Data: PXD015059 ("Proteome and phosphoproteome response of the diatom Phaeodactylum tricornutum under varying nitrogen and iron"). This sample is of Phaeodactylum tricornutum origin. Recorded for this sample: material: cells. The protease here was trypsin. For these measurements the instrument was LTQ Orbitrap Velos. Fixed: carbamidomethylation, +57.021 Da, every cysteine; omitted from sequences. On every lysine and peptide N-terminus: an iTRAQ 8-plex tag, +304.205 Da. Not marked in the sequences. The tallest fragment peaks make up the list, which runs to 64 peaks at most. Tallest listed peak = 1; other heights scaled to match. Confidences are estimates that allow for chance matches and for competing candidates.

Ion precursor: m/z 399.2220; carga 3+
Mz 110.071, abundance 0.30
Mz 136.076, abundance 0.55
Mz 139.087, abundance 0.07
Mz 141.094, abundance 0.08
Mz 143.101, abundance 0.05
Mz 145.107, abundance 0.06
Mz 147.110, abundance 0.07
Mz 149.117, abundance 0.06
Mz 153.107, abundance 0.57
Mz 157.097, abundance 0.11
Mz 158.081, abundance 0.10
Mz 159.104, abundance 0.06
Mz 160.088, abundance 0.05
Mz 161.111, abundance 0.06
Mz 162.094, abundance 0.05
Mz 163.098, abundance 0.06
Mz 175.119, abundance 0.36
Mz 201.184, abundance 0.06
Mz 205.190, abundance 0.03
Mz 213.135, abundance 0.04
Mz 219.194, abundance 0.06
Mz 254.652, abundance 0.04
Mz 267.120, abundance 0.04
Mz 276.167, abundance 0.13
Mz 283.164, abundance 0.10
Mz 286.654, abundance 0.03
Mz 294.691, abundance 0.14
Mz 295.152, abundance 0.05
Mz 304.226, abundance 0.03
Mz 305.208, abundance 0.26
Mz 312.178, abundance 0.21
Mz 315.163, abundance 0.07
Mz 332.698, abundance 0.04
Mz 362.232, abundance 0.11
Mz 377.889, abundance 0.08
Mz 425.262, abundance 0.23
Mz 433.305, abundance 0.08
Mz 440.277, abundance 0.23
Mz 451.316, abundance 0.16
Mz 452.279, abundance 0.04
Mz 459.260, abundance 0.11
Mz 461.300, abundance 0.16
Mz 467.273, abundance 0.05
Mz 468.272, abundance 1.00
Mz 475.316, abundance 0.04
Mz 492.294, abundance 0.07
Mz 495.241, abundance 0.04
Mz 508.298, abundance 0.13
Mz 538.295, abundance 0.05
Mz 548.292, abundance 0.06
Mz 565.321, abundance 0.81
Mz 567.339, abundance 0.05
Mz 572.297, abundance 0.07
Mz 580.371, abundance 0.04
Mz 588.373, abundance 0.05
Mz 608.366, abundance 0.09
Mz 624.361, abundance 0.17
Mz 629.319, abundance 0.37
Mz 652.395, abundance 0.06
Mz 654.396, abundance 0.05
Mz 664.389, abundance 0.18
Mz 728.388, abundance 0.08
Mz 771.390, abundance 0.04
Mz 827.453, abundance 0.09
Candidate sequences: {"YVGM[Oxidation]LHR": "very strong"}
Modified residues: oxidation on M4 | Molecular formula: C46[13C]7H86N15[15N]O13S | Explained intensity: 60% | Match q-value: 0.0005 | Protein match: Ferredoxin--nitrite reductase, chloroplastic (PTTT1_LOCUS13892, A0A8J9SIH4) | Residues: 4-10 | Species: Phaeodactylum tricornutum
What each peak is: 110.071 Imm-H | 136.076 Imm-Y | 157.097 internal VG | 175.119 y_1 | 213.135 y_3^2 | 254.652 y_4-64^2 | 283.164 y_5-64^2 | 286.654 y_4^2 | 295.152 y_2-17 | 312.178 y_2 | 315.163 y_5^2 | 377.889 precursor-64^3 | 425.262 y_3 | 440.277 a_1 | 468.272 b_1 | 508.298 y_4-64 | 565.321 y_5-64 | 567.339 b_2 | 572.297 y_4 | 624.361 b_3 | 629.319 y_5 | 664.389 y_6-64 | 728.388 y_6